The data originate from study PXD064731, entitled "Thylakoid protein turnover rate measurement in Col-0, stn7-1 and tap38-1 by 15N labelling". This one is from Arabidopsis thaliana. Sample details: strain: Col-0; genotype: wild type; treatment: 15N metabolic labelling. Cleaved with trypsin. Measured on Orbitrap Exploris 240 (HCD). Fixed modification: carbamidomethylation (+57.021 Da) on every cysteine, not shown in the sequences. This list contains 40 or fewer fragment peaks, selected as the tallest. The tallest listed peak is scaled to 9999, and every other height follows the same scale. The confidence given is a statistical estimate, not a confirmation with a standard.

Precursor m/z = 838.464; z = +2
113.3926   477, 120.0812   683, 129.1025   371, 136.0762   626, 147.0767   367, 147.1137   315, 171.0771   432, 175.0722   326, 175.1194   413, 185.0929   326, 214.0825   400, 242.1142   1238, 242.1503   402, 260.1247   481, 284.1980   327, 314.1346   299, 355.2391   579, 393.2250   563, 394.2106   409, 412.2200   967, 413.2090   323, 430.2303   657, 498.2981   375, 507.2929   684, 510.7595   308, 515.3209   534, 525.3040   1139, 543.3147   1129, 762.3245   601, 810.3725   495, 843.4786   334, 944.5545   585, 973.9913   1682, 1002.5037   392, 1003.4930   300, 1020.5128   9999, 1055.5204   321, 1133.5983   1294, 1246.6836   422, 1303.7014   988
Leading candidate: STALGLIPLGTGSDFAR
Confidence: confident, 99%
PTMs: none
Molecular formula: C74H122N20O24
Share of listed intensity explained: 71%
Bonds covered: 8 of 16
Observed mass: 1674.913 Da
Stretches of unproven order: S1-A3, P8-L9, G10-D14, F15-A16
Assignments:
113.3926   477 [?], 120.0812   683 [imm(F)], 129.1025   371 [?], 136.0762   626 [?], 147.0767   367 [?], 147.1137   315 [?], 171.0771   432 [b2-H2O], 175.0722   326 [?], 175.1194   413 [y1], 185.0929   326 [?], 214.0825   400 [?], 242.1142   1238 [b3-H2O], 242.1503   402 [int ALG], 260.1247   481 [b3], 284.1980   327 [int LGL], 314.1346   299 [?], 355.2391   579 [?], 393.2250   563 [y3], 394.2106   409 [?], 412.2200   967 [b5-H2O], 413.2090   323 [?], 430.2303   657 [b5], 498.2981   375 [?], 507.2929   684 [?], 510.7595   308 [y10++], 515.3209   534 [a6], 525.3040   1139 [b6-H2O], 543.3147   1129 [b6], 762.3245   601 [?], 810.3725   495 [y8], 843.4786   334 [?], 944.5545   585 [?], 973.9913   1682 [?], 1002.5037   392 [y10-H2O], 1003.4930   300 [y10-NH3], 1020.5128   9999 [y10], 1055.5204   321 [?], 1133.5983   1294 [y11], 1246.6836   422 [y12], 1303.7014   988 [y13]